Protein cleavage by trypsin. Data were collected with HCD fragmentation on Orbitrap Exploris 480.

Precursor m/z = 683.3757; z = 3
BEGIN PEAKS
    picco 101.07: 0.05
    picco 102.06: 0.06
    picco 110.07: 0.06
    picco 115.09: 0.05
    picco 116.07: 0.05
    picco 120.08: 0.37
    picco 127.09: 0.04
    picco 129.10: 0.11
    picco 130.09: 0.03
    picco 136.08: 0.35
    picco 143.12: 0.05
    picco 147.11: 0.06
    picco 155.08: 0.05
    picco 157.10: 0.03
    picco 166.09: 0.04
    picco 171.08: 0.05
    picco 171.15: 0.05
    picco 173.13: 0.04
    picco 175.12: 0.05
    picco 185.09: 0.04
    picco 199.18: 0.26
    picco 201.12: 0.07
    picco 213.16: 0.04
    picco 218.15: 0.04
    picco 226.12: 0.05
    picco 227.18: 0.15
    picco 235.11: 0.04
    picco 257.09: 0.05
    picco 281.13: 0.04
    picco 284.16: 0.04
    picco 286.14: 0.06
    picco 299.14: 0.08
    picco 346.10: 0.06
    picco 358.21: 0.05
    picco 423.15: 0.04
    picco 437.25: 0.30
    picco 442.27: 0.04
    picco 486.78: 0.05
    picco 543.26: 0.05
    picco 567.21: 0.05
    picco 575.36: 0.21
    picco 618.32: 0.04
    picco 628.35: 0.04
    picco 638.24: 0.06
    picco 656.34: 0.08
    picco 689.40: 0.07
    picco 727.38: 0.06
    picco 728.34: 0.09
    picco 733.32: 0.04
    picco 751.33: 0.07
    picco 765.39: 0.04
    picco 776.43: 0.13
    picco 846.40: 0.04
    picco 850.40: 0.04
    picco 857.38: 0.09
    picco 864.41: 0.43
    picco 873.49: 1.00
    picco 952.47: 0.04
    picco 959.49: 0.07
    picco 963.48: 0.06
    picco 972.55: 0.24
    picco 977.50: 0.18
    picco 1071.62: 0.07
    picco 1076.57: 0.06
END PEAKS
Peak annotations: 147.11 is y1 +K, 218.15 is y2 +A, 575.36 is y5 +PFL, 689.40 is y6 +N, 776.43 is y7 +S, 873.49 is y8 +P, 437.25 is y8^2, 972.55 is y9 +V, 486.78 is y9^2, 1071.62 is y10 +V, 227.18 is b2 +LL, 442.27 is b5 +AGS, 864.41 is b9, 977.50 is b10 +I, 1076.57 is b11 +V, 129.10 is y1-18, 130.09 is y1-17, 201.12 is y2-17, 846.40 is b9-18, 959.49 is b10-18, 199.18 is a2, 157.10 is internal-PS-28, 185.09 is internal-PS, 213.16 is internal-IV, 281.13 is internal-PSN-18, 284.16 is internal-VPS, 299.14 is internal-PSN, 358.21 is internal-PFL, 423.15 is internal-SGYD, 543.26 is internal-PSNPF, 656.34 is internal-PSNPFL, 120.08 is imm F, 136.08 is imm Y
Candidate: LLAGSSGYDIVVPSNPFLAK (0.99)
Modifications: none | Monoisotopic mass: 2047.0990 Da | Cleavages seen: 11 of 19 | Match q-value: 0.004 | Observed mass: 2047.105 Da